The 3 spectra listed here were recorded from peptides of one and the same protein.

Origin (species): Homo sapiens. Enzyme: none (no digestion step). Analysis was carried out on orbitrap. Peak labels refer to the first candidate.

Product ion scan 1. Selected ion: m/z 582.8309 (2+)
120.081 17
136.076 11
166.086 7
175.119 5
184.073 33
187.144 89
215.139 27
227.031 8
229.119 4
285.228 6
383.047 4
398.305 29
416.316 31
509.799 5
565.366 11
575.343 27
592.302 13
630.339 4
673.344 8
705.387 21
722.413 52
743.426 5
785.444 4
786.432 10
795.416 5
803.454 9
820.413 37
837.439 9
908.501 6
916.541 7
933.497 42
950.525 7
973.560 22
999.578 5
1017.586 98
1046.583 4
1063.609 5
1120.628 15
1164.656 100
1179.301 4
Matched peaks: y1 +F 166.086; y5 722.413; y6 +D 837.439; y7 +L 950.525; y8 +L 1063.609; b2 +TL 215.139; b8 999.578; y4-NH3 592.302; y5-NH3 705.387; y6-NH3 820.413; y7-NH3 933.497; y8-NH3 1046.583; a2 187.144; precursor 1164.656; internal LD 229.119; immonium F 120.081
Interpretation: TLLDIMRRF
Estimated probability: 99%

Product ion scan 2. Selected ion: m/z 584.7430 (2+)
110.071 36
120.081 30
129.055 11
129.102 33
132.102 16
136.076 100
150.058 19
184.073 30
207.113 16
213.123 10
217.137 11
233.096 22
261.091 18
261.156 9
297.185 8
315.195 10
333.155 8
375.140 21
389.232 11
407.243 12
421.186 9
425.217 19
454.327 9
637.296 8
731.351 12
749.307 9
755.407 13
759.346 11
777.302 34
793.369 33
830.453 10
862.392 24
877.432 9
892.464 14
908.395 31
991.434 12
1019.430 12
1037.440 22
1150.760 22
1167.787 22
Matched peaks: y1 +M 150.058; y6 793.369; y7 +D 908.395; y8 +E 1037.440; b2 +ME 261.091; b6 777.302; b8 +IE 1019.430; a2 233.096; a6 749.307; a8 991.434
Interpretation: MEDMRNIEM
Estimated probability: 99%

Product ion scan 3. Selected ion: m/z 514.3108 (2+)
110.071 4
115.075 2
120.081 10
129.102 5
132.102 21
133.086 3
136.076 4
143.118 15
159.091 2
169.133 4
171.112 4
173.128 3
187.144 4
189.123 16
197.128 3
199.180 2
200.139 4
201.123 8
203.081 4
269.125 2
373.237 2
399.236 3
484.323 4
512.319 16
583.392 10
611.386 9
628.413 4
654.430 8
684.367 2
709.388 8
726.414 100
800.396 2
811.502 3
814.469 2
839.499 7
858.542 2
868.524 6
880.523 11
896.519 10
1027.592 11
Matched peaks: y1 +L 132.102; y2 +G 189.123; b3 +REI 399.236; b4 +L 512.319; b5 +V 611.386; b6 +D 726.414; b7 +L 839.499; b8 +G 896.519; y2-H2O 171.112; b2-NH3 269.125; b6-NH3 709.388; a4 484.323; a5 583.392; a7 811.502; a8 868.524
Interpretation: REILVDLGL
Estimated probability: 99%

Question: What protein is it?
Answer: Hexokinase HKDC1 (HKDC1, Q2TB90).

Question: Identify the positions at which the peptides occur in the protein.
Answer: TLLDIMRRF (35-43), REILVDLGL (353-361), MEDMRNIEM (686-694).

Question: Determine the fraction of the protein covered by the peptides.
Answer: Coverage by residue: 27 of 917 (3%).